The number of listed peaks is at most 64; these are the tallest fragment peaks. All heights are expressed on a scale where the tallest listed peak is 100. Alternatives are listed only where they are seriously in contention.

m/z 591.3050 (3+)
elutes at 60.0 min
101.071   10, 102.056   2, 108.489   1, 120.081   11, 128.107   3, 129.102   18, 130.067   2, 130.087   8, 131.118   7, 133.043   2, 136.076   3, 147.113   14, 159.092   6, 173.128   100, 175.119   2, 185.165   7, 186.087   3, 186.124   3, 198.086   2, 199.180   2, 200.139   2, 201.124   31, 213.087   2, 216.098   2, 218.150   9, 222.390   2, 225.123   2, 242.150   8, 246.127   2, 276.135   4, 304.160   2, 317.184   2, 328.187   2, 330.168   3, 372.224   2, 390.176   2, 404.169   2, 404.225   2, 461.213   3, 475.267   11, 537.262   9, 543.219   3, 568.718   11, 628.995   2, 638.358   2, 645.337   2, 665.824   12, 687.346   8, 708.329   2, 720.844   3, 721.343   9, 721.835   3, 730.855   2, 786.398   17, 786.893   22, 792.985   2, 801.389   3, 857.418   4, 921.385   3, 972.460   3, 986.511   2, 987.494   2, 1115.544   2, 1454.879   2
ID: TVLQNTEGKNPDAWAK [confident]
Mods: none | Chemical formula: C77H122N22O26 | Intensity explained: 67% | Backbone bonds with an ion: 10 of 15 | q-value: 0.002 | From protein: Serotransferrin (TF, F7DHR8) | Specificity: one end was not made by the enzyme | Stretches of unproven order: T1-V2, L3-Q4, N5-T6, G8-K9, P11-D12
Assignments:
147.113  y1
218.150  y2
404.225  y3
475.267  y4
687.346  y6
801.389  y7
986.511  y9
1115.544  y10
665.824  y12++
201.124  b2
786.398  b7
129.102  y1-H2O
130.087  y1-NH3
200.139  y2-H2O
720.844  y13-H2O++
721.343  y13-NH3++
173.128  a2
186.124  internal-GK
198.086  internal-NT-H2O
213.087  internal-PD
216.098  internal-NT
242.150  internal-LQ
101.071  imm Q
102.056  imm E
159.092  imm W

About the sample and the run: Biological source: Macaca mulatta. Pharmacoproteomics of rhesus macaque cerebrospinal fluid after a single oral dose of the BACE inhibitor MBI-4 or vehicle, to find in vivo BACE1 substrates. CSF was sampled before dosing and at 12 and 24 h after dosing, with three animals per dose level. Sample conditions: material: cerebrospinal fluid. The digesting enzyme was trypsin. Fragmentation: HCD; instrument: Q Exactive.